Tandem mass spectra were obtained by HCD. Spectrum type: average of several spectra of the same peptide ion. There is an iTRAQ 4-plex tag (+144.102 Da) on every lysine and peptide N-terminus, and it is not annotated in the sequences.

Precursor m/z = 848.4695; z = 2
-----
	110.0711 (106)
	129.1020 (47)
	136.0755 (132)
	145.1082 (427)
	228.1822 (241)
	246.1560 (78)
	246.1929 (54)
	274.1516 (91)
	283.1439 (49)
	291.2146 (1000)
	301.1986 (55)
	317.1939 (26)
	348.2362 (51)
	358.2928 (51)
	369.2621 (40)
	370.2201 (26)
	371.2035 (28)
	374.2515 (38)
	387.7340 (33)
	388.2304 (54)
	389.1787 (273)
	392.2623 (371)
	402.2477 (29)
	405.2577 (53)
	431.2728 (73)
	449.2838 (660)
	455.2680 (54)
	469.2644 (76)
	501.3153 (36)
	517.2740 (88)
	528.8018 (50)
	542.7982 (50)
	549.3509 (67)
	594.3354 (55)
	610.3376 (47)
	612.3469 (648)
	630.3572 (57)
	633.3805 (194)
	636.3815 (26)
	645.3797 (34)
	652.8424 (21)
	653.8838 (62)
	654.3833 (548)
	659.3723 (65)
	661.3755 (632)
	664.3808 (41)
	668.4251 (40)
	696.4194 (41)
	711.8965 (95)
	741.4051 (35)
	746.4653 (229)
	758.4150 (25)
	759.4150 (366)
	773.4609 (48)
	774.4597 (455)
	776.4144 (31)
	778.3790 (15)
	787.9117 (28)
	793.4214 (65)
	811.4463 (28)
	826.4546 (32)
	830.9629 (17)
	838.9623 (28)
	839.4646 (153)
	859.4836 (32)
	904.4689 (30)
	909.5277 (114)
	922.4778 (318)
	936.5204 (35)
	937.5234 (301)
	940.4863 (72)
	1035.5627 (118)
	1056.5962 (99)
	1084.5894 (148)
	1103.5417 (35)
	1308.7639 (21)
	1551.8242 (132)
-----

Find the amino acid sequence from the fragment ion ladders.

Precursor at m/z 848.4695 and 2+, hence neutral mass 1694.924 Da.

The y series goes from the C-terminus, and its starting value is water plus a proton (19.018):
y1 291.2146: +272.1968 = K(+144.10)
y2 392.2623: +101.0477 = T
y3 449.2838: +57.0215 = G
y4 612.3469: +163.0631 = Y
y5 759.4150: +147.0681 = F
y6 922.4778: +163.0628 = Y
y7 1035.5627: +113.0849 = L/I
Mass difference, last y ion to MH+: 660.37 = a gap, left open

Stepping through the b ions from the N-terminus, beginning from a proton (1.007):
b1 274.1516: +273.1443 = E with the terminal +144.10
b2 389.1787: +115.0271 = D
b3 661.3755: +272.1968 = K(+144.10)
b4 774.4597: +113.0842 = L/I
b5 937.5234: +163.0637 = Y
b6 1084.5894: +147.0660 = F

Match: EDKLYFYGTK, calculated mass 1694.924 Da. The mass differences alone cannot distinguish L from I.

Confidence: 0.99
Explained peaks: 136.0755 -> Imm-Y, 145.1082 -> cleaved tag, 246.1560 -> a1, 274.1516 -> b1, 291.2146 -> y1, 371.2035 -> y5-H2O(2+), 374.2515 -> y2-H2O, 388.2304 -> internal DK, 389.1787 -> b2, 392.2623 -> y2, 431.2728 -> y3-H2O, 449.2838 -> y3, 469.2644 -> b5(2+), 501.3153 -> internal DKL, 542.7982 -> b6(2+), 549.3509 -> internal KLY, 594.3354 -> y4-H2O, 612.3469 -> y4, 633.3805 -> a3, 645.3797 -> y8-H2O(2+), 652.8424 -> b8(2+), 654.3833 -> y8(2+), 661.3755 -> b3, 664.3808 -> internal DKLY, 696.4194 -> internal KLYF, 711.8965 -> y9(2+), 741.4051 -> y5-H2O, 746.4653 -> a4, 759.4150 -> y5, 774.4597 -> b4, 839.4646 -> precursor-H2O(2+), 904.4689 -> y6-H2O, 909.5277 -> a5, 922.4778 -> y6, 937.5234 -> b5, 1035.5627 -> y7, 1056.5962 -> a6, 1084.5894 -> b6